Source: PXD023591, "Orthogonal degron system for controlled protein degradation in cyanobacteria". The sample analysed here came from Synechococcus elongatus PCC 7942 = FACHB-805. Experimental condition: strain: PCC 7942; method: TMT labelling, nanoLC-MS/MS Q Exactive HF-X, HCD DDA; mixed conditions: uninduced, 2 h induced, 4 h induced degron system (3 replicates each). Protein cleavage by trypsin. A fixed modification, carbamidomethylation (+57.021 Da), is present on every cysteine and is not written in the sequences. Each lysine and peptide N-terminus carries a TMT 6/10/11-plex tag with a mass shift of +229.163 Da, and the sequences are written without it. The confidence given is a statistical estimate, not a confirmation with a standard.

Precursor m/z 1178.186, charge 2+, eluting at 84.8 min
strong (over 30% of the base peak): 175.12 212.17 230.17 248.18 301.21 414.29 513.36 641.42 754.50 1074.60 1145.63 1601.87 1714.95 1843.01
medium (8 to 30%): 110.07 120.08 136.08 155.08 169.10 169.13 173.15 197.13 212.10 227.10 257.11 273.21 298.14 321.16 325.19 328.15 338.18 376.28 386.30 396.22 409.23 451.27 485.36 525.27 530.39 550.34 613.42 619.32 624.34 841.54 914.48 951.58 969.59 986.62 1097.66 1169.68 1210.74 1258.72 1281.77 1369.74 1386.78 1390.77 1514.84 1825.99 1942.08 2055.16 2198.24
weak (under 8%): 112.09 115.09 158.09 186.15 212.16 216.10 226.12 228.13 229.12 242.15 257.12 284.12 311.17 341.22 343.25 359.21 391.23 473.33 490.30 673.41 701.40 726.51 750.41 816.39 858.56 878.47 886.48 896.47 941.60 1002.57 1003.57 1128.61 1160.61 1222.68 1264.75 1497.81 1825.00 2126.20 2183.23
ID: AIVQLSQQLAPVQAEVLYR (prob. 99%)
Formula: C104[13C]4H180N27[15N]O30
Monoisotopic mass: 2354.3525 Da
Bond coverage: 16 of 18
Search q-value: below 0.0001
Neutral mass: 2354.357 Da
Fragment assignments:
y1: 175.12
y2: 338.18
y3: 451.27
y4: 550.34
y6: 750.41
y7: 878.47
y9: 1074.60
y10: 1145.63
y11: 1258.72
y12: 1386.78
y13: 1514.84
y14: 1601.87
y15: 1714.95
y16: 1843.01
y17: 1942.08
y18: 2055.16
b1: 301.21
b2: 414.29
b3: 513.36
b4: 641.42
b5: 754.50
b6: 841.54
b7: 969.59
b8: 1097.66
b9: 1210.74
b10: 1281.77
y1-NH3: 158.09
y2-NH3: 321.16
y10-NH3: 1128.61
y12-NH3: 1369.74
y13-NH3: 1497.81
y16-H2O: 1825.00
y16-NH3: 1825.99
b7-H2O: 951.58
b10-NH3: 1264.75
a1: 273.21
a2: 386.30
a3: 485.36
a4: 613.42
a5: 726.51
a7: 941.60
prec-NH3²⁺: 1169.68
int AP: 169.10
int PV-CO: 169.13
int PV: 197.13
int SQ: 216.10
int VQ: 228.13
int EV: 229.12
int QL: 242.15
int QQ: 257.12
int PVQ: 325.19
int IVQ: 341.22
int APVQ: 396.22
int PVQAE: 525.27
int PVQAEV: 624.34
Imm-R-NH3: 112.09
Imm-Y: 136.08
cleaved tag: 230.17